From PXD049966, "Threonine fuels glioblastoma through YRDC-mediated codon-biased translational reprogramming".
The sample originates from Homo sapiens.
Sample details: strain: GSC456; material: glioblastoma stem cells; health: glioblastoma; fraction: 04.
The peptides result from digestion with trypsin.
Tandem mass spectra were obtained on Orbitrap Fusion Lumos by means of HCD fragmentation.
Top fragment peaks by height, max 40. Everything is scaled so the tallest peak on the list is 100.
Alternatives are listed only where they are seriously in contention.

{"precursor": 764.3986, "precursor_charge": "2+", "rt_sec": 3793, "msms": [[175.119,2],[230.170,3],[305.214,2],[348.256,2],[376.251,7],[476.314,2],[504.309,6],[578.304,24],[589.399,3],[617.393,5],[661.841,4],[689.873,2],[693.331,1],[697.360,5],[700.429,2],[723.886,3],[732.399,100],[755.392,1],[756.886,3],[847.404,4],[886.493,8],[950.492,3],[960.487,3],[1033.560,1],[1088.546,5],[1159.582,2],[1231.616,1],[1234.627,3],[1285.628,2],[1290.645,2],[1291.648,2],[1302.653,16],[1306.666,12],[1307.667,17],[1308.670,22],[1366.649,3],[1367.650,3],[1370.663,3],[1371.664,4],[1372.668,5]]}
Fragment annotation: y1 at 175.119, y5 at 578.304, y6 at 693.331, b1 at 376.251, b2 at 504.309, b3 at 617.393, b6 at 950.492, y8-64 at 847.404, y9-64 at 960.487, y10-64 at 1088.546, b4-64 at 700.429, b6-64 at 886.493, b7-64 at 1033.560, a1 at 348.256, a2 at 476.314, a3 at 589.399, precursor-64^2 at 732.399, precursor-18^2 at 755.392, cleaved tag at 305.214
Proposed peptide: (+304.21)-AQLM(+15.99)ADFQAGR [almost certain, 99%]
Modified residues: a TMTpro tag on the N-terminus and oxidation on M4
Chemical formula: C59[13C]7H107N17[15N]2O20S
Precursor mass error: -0.6 ppm
Share of listed intensity explained: 61%
Cleavages seen: 6 of 10
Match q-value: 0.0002
From protein: Plectin (PLEC, Q15149)
Location: 3739-3749
Organism: Homo sapiens
Observed mass: 1526.783 Da